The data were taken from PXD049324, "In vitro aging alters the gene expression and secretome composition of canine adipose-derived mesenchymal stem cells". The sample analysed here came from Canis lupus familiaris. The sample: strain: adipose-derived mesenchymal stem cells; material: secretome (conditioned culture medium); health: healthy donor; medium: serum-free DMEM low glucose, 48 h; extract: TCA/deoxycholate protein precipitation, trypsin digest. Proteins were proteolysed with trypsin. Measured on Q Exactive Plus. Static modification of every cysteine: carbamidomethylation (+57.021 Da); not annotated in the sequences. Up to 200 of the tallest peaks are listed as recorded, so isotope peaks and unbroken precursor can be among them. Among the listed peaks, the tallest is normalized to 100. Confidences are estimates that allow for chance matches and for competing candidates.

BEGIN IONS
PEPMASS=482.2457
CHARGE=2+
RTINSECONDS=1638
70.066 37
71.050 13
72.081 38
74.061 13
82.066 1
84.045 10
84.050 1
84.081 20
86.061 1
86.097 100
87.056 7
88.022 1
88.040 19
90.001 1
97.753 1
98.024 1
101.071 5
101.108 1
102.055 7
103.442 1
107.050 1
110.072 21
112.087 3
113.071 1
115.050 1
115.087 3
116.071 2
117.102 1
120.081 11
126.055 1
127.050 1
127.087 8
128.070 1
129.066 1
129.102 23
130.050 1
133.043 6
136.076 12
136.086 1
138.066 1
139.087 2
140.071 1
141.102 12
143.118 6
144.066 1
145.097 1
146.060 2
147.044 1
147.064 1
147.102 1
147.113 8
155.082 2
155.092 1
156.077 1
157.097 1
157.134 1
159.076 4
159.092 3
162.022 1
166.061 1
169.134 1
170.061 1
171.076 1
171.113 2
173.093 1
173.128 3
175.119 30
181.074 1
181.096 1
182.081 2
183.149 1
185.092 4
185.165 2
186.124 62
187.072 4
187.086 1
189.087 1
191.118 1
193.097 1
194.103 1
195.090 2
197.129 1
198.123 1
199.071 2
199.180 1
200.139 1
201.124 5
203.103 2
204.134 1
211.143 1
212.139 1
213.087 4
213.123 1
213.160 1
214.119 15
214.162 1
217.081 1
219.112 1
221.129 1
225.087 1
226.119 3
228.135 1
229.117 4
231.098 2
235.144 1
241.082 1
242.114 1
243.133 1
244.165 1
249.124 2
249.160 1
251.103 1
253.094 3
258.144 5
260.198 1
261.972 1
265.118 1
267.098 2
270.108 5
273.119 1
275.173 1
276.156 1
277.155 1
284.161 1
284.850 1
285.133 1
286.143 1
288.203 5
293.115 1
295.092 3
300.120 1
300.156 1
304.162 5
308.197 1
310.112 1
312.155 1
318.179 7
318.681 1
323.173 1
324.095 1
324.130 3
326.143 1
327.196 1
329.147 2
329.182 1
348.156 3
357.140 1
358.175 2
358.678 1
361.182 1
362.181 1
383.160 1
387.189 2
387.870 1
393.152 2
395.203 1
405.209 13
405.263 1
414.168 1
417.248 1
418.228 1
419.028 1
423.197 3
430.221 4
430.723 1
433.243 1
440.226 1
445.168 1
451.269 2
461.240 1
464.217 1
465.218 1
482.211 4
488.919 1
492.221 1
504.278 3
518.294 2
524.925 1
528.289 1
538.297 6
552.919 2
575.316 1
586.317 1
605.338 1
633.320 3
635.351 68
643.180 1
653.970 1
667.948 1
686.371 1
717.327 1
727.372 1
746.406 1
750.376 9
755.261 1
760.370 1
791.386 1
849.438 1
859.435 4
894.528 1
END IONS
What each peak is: {"70.07": "imm P", "72.08": "imm V", "86.10": "imm L/I", "87.06": "a1", "88.04": "imm D", "112.09": "imm R-NH3", "136.08": "imm Y", "157.10": "internal-PS-CO", "175.12": "y1", "185.09": "internal-PS", "186.12": "a2", "213.09": "internal-DP", "214.12": "b2", "249.16": "internal-YL-CO", "251.10": "internal-SY", "277.16": "internal-YL", "288.20": "y2", "300.12": "internal-DPS", "312.16": "internal-VDP", "318.18": "y5++", "318.68": "y5++ 13C", "329.15": "b3", "348.16": "internal-PSY", "451.27": "y3", "461.24": "internal-PSYL", "538.30": "y4", "635.35": "y5", "750.38": "y6", "849.44": "y7"}
Possible identities:
1) NVDPSYLR (prob. 90%)
Modified residues: none
Chemical formula: C42H66N12O14
Error: -5.5 ppm
Cleavages seen: 7 of 7
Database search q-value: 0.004
Measured neutral mass: 962.477 Da
Cleavage: one end was not made by the enzyme
Order not shown by the fragments: none